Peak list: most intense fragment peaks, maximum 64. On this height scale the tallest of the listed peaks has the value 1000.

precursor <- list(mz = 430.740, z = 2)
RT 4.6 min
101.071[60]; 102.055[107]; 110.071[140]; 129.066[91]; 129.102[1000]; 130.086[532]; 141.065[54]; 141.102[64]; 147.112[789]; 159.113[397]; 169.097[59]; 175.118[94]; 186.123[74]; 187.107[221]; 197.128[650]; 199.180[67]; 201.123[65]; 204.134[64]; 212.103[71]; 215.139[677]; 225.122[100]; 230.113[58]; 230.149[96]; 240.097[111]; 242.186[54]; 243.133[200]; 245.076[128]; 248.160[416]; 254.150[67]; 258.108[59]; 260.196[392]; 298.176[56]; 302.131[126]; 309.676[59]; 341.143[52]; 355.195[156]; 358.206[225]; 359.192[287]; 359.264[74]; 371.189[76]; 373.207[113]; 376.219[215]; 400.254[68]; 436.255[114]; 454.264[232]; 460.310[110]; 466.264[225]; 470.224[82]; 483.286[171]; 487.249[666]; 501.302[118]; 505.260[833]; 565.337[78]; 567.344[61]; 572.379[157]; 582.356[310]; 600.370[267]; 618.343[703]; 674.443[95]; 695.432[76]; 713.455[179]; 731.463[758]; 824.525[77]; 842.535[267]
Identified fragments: y1 +K 147.11 | y2 +T 248.16 | y3 +Q 376.22 | y4 +E 505.26 | y5 +I 618.34 | y5²⁺ 309.68 | b2 +EL 243.13 | y1-H2O 129.10 | y1-NH3 130.09 | y2-H2O 230.15 | y3-H2O 358.21 | y3-NH3 359.19 | y4-H2O 487.25 | b2-H2O 225.12 | a1 102.06 | a2 215.14 | int(QT-H2O) 212.10 | int(QT) 230.11 | int(EQ-H2O) 240.10 | int(EQ) 258.11 | int(IEQ) 371.19 | imm Q 101.07
Putative peptide: ELIEQTK
Assignment confidence: 0.95
Mods: none | Elemental formula: C37H65N9O14 | Theoretical neutral mass: 859.4651 Da | Explained intensity: 52% | Backbone bonds with an ion: 5 of 6

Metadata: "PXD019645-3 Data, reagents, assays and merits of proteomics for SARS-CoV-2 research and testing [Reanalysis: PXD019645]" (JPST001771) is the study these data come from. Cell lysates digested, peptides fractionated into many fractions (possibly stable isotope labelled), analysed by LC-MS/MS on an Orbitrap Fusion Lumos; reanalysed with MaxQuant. Sample conditions: material: cells. The enzyme used for digestion was trypsin. Spectrometer: Orbitrap Fusion Lumos.